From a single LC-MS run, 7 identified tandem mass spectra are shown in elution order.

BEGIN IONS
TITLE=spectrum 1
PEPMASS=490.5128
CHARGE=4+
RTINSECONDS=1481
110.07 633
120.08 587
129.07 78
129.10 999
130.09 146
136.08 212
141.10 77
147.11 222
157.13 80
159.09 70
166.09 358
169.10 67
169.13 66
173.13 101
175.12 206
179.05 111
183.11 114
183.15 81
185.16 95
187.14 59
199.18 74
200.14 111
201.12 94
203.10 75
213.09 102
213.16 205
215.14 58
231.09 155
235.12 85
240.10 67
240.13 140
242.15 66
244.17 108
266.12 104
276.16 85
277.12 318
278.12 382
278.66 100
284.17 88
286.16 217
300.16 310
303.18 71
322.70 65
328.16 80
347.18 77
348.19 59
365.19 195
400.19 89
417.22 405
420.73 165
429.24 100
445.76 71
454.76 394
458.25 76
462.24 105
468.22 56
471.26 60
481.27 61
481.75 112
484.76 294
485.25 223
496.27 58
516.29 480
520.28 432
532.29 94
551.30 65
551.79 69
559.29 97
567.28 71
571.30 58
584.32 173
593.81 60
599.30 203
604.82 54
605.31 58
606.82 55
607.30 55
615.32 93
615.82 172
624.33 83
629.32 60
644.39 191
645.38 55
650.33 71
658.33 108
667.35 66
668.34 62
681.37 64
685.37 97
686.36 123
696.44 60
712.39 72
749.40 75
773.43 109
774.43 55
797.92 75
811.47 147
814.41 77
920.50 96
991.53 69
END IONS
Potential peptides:
1) HQVPHIQQAFEKVNQR	0.99
Modified residues: none | Molecular formula: C86H135N29O24 | Bonds covered: 14 of 15 | Observed mass: 1958.022 Da
Fragment assignments: H immonium 110.07 | F immonium 120.08 | y1 175.12 | internal PH 235.12 | internal IQ 242.15 | b2 266.12 | internal FE 277.12 | b5++ 300.16 | y2 303.18 | y5++ 322.70 | internal QQA 328.16 | b9+++ 347.18 | b6-NH3++ 348.19 | b3 365.19 | y3-NH3 400.19 | y3 417.22 | b7++ 420.73 | b4 462.24 | b8++ 484.76 | y8++ 496.27 | y4 516.29 | b9++ 520.28 | y13+++ 532.29 | y9-H2O++ 551.30 | y9-NH3++ 551.79 | b10++ 593.81 | b5 599.30 | y10-H2O++ 615.32 | y10-NH3++ 615.82 | y10++ 624.33 | y5 644.39 | b11++ 658.33 | b6 712.39 | y12++ 749.40 | y6 773.43 | y13++ 797.92 | y7 920.50 | y8 991.53

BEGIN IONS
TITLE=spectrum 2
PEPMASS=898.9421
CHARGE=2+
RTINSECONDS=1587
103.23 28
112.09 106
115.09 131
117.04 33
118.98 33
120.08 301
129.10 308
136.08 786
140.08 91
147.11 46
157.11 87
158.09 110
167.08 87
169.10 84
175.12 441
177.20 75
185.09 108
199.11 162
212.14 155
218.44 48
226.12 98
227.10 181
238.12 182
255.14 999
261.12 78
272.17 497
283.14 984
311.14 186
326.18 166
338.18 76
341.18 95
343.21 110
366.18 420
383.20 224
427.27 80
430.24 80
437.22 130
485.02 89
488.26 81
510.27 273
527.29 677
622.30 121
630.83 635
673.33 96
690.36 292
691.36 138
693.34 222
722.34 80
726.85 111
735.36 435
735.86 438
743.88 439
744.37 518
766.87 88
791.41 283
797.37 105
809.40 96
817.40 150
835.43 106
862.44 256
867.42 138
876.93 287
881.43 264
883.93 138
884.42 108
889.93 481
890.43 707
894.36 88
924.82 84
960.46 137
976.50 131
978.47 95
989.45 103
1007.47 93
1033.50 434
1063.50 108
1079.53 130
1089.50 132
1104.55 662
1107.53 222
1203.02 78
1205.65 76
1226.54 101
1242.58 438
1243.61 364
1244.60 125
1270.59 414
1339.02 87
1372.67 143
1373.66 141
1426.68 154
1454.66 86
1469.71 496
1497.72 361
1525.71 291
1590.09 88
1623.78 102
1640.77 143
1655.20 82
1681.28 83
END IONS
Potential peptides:
1) YFPERAGNATYPSAPR	0.99
Modified residues: none | Molecular formula: C81H117N23O24 | Bonds covered: 14 of 15 | Observed mass: 1795.870 Da
Fragment assignments: R-NH3 immonium 112.09 | F immonium 120.08 | Y immonium 136.08 | y1-H2O 157.11 | y1-NH3 158.09 | internal PS-H2O 167.08 | internal AP 169.10 | y1 175.12 | internal PS 185.09 | internal PE-CO 199.11 | internal PE 227.10 | y2-NH3 255.14 | y2 272.17 | a2 283.14 | b2 311.14 | y3-NH3 326.18 | y3 343.21 | internal PER 383.20 | y4 430.24 | y5-NH3 510.27 | y5 527.29 | y12-NH3++ 622.30 | y12++ 630.83 | y6-NH3 673.33 | y6 690.36 | b5 693.34 | y14-NH3++ 735.36 | y14-NH3++ M+1 735.86 | y14++ 743.88 | y14++ M+1 744.37 | y7 791.41 | y15++ 817.40 | y8 862.44 | precursor-H2O++ 889.93 | precursor-NH3++ 890.43 | y9 976.50 | b9-NH3 989.45 | y10 1033.50 | a10 1079.53 | b10-H2O 1089.50 | y11 1104.55 | b10 1107.53 | a11 1242.58 | y12-NH3 1243.61 | b11 1270.59 | y13-NH3 1372.67 | a13 1426.68 | b13 1454.66 | y14-NH3 1469.71 | a14 1497.72 | b14 1525.71

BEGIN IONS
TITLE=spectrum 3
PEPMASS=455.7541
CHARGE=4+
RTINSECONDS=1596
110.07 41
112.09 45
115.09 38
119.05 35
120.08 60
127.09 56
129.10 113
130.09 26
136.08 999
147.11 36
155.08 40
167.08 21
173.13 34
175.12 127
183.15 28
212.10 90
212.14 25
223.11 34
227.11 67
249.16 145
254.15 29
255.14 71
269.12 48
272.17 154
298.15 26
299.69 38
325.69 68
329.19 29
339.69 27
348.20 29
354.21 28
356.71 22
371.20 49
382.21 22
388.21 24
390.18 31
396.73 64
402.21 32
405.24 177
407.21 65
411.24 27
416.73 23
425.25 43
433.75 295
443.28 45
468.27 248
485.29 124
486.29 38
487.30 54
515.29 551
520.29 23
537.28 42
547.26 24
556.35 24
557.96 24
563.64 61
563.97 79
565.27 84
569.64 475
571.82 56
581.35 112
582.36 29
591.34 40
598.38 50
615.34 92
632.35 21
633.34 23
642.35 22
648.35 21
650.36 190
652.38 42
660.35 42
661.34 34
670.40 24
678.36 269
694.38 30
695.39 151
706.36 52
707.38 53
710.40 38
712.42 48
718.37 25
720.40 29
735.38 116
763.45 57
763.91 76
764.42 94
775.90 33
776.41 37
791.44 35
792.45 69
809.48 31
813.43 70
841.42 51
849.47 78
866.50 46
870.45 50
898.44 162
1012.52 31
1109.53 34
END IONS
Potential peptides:
1) IYSRASLYGPNIGRPR	0.99
Modified residues: none | Molecular formula: C81H130N26O22 | Bonds covered: 12 of 15 | Observed mass: 1818.987 Da
Fragment assignments: R-NH3 immonium 112.09 | internal GP-CO 127.09 | Y immonium 136.08 | internal GP 155.08 | y1 175.12 | internal PN 212.10 | a2 249.16 | y2-NH3 255.14 | internal GPN 269.12 | y2 272.17 | y5++ 299.69 | b6++ 339.69 | y6-NH3++ 348.20 | y6++ 356.71 | y7-NH3++ 396.73 | internal SRAS 402.21 | y7++ 405.24 | internal YSR 407.21 | y3-NH3 411.24 | y8++ 433.75 | y4-NH3 468.27 | y4 485.29 | y9++ 515.29 | b4 520.29 | y15+++ 569.64 | y10++ 571.82 | y5-NH3 581.35 | y5 598.38 | y11++ 615.34 | y12-NH3++ 642.35 | a6 650.36 | b6-H2O 660.35 | b6 678.36 | y6-NH3 695.39 | y6 712.42 | y13-NH3++ 720.40 | a7 763.45 | y14-NH3++ 763.91 | y14-NH3++ M+1 764.42 | b7 791.44 | y7-NH3 792.45 | y7 809.48 | y8-NH3 849.47 | y8 866.50 | y9-NH3 1012.52

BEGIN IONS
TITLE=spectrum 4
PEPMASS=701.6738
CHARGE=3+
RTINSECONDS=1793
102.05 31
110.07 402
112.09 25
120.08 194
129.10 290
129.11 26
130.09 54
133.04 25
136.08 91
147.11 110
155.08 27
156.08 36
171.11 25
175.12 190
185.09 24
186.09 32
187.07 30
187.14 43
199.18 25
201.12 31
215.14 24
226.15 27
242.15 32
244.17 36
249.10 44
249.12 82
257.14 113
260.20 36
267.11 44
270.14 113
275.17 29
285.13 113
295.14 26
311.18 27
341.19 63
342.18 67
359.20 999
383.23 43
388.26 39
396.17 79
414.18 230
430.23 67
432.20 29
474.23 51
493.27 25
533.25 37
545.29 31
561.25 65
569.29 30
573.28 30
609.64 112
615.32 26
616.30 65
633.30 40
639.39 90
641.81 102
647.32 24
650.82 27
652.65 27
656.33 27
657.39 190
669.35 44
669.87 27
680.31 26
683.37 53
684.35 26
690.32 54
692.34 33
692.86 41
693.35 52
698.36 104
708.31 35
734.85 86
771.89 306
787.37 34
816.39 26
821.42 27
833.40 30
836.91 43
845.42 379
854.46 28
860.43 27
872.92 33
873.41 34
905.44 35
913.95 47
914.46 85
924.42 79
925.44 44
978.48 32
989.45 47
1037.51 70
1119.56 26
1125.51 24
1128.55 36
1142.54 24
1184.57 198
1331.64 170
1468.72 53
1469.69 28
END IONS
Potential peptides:
1) FEHFFLHREGISEDPSR	0.99
Modified residues: none | Molecular formula: C95H135N27O28 | Bonds covered: 14 of 16 | Observed mass: 2102.000 Da
Fragment assignments: E immonium 102.05 | H immonium 110.07 | R-NH3 immonium 112.09 | F immonium 120.08 | R immonium 129.11 | internal GI 171.11 | y1 175.12 | internal PS 185.09 | internal EG 187.07 | internal IS 201.12 | internal EH-H2O 249.10 | a2 249.12 | internal HF-CO 257.14 | internal EH 267.11 | internal HF 285.13 | internal FF 295.14 | y3-H2O 341.19 | y3-NH3 342.18 | y3 359.20 | b3-H2O 396.17 | b3 414.18 | y4 474.23 | a4 533.25 | internal HFFL 545.29 | b4 561.25 | y10++ 573.28 | y15+++ 609.64 | y11-NH3++ 633.30 | y11++ 641.81 | b10++ 650.82 | y16+++ 652.65 | y6 690.32 | y12++ 698.36 | b5 708.31 | y13++ 771.89 | y14-NH3++ 836.91 | y14++ 845.42 | y8 860.43 | b14++ 872.92 | y15-NH3++ 905.44 | y15++ 913.95 | y15++ M+1 914.46 | y16++ 978.48 | y9 989.45 | y10-NH3 1128.55

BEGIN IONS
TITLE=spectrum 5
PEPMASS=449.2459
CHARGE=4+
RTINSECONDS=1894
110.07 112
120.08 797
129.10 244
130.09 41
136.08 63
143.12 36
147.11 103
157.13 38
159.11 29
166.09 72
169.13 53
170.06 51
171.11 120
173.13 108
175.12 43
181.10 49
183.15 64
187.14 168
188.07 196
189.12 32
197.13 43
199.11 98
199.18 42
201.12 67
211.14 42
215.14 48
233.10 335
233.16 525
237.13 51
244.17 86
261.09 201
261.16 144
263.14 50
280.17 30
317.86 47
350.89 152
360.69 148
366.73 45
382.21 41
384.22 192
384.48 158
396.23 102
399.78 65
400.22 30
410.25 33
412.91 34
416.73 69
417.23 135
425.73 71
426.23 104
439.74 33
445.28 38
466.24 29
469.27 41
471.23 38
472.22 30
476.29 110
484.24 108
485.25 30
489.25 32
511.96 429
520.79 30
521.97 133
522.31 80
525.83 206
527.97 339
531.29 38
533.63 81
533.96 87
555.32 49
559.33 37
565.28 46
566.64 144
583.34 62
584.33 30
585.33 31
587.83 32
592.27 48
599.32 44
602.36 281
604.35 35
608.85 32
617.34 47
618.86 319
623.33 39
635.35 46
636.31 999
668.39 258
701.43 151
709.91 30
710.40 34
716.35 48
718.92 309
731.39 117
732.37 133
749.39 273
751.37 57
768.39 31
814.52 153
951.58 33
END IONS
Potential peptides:
1) MEPTVADVHLVPRTTK	0.99
Modified residues: none | Molecular formula: C78H132N22O24S | Bonds covered: 11 of 15 | Observed mass: 1792.954 Da
Fragment assignments: H immonium 110.07 | y1-H2O 129.10 | y1-NH3 130.09 | y1 147.11 | a2 233.10 | b2 261.09 | y8+++ 317.86 | y9+++ 350.89 | y14++++ 384.22 | y14++++ M+1 384.48 | y11+++ 412.91 | y8++ 476.29 | internal PTVAD 484.24 | y14+++ 511.96 | y9++ 525.83 | y10++ 583.34 | y5 602.36 | y11++ 618.86 | y12++ 668.39 | y6 701.43 | y13-H2O++ 709.91 | y13-NH3++ 710.40 | y13++ 718.92 | y7 814.52 | y8 951.58

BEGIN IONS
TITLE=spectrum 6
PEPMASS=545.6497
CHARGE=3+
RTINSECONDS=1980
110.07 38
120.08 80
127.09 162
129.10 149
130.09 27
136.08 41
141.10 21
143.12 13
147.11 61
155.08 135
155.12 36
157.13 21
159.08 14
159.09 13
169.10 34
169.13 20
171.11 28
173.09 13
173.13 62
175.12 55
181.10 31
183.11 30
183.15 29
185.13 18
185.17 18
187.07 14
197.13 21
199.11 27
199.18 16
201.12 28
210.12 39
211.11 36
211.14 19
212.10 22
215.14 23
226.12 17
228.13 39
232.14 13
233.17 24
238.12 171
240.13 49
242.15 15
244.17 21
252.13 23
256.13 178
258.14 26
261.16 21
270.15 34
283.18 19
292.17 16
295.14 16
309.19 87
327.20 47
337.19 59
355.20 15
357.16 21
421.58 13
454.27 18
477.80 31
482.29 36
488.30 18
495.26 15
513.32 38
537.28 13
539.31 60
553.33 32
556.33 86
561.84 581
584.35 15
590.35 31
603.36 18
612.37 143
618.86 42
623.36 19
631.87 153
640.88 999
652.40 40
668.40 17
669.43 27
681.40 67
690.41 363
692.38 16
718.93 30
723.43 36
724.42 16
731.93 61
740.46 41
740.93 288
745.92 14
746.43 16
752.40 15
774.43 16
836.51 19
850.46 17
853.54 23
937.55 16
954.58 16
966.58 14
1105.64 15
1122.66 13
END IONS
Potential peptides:
1) GPTVGTPATLALPARGR	0.99
Modified residues: none | Molecular formula: C71H123N23O21 | Bonds covered: 12 of 16 | Observed mass: 1633.927 Da
Fragment assignments: a2 127.09 | internal PA-CO 141.10 | b2 155.08 | internal LA-CO 157.13 | internal GT 159.08 | internal PA 169.10 | internal PT-CO 171.11 | internal AT 173.09 | internal TV-CO 173.13 | y1 175.12 | internal PT-H2O 181.10 | internal TV-H2O 183.11 | internal LP-CO 183.15 | internal LA 185.13 | internal TL-H2O 197.13 | internal PT 199.11 | internal TV 201.12 | internal LP 211.14 | internal TL 215.14 | a3 228.13 | y2 232.14 | b3-H2O 238.12 | internal TVG-H2O 240.13 | internal TPA-H2O 252.13 | b3 256.13 | internal TVG 258.14 | internal TPA 270.15 | a4 327.20 | b4-H2O 337.19 | b4 355.20 | internal PATLA 454.27 | y9++ 477.80 | b6-H2O 495.26 | y10++ 513.32 | y5-NH3 539.31 | y11-NH3++ 553.33 | y5 556.33 | y11++ 561.84 | y12-H2O++ 603.36 | y12++ 612.37 | y13-H2O++ 631.87 | y13++ 640.88 | y14-H2O++ 681.40 | y14++ 690.41 | y7-NH3 723.43 | y15-H2O++ 731.93 | y7 740.46 | y15++ 740.93 | y8-NH3 836.51 | y8 853.54 | y9-NH3 937.55 | y9 954.58 | y11-NH3 1105.64

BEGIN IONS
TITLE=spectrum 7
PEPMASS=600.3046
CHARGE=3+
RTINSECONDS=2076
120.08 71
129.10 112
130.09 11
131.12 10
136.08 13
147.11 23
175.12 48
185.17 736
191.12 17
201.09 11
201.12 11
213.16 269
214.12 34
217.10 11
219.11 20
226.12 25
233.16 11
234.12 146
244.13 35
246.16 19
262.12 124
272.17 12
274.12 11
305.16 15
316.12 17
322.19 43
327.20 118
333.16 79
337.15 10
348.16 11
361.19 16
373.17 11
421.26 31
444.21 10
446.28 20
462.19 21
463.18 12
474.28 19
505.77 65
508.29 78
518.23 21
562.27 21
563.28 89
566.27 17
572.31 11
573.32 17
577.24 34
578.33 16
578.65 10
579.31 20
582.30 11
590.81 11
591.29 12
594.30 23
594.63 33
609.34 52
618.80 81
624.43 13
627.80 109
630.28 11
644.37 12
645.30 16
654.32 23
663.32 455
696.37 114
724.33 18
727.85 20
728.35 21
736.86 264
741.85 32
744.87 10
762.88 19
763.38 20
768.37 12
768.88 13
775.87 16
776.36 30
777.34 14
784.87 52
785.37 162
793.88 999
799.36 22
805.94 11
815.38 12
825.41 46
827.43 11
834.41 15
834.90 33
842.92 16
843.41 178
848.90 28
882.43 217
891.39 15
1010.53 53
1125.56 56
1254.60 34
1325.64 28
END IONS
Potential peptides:
1) LVNFAEDKGESTSVFR	0.99
Modified residues: none | Molecular formula: C79H123N21O27 | Bonds covered: 15 of 15 | Observed mass: 1797.892 Da
Fragment assignments: F immonium 120.08 | y1 175.12 | a2 185.17 | internal FA-CO 191.12 | internal AE 201.09 | b2 213.16 | internal VN 214.12 | internal FA 219.11 | internal NF-CO 234.12 | internal DK 244.13 | internal NF 262.12 | y2-NH3 305.16 | y2 322.19 | b3 327.20 | internal NFA 333.16 | internal FAE 348.16 | internal VNF 361.19 | internal EDK 373.17 | y3 421.26 | internal AEDK 444.21 | b4 474.28 | y9++ 505.77 | y4 508.29 | y10++ 563.28 | precursor-H2O+++ 594.30 | precursor-NH3+++ 594.63 | y5 609.34 | y11-H2O++ 618.80 | y11++ 627.80 | y12-H2O++ 654.32 | y12++ 663.32 | y6 696.37 | y13-H2O++ 727.85 | y13-H2O++ M+1 728.35 | y13++ 736.86 | y14-H2O++ 784.87 | y14-NH3++ 785.37 | y14++ 793.88 | y7 825.41 | y15-H2O++ 834.41 | y15-NH3++ 834.90 | y15++ 843.41 | y8 882.43 | y9 1010.53 | y10 1125.56 | y11 1254.60 | y12 1325.64

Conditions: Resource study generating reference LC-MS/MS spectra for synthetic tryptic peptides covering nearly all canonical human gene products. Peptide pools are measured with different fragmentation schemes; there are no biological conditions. Conditions of this sample: run type: standard. MS2 fragmentation method: HCD. These are synthetic peptides, not a digest.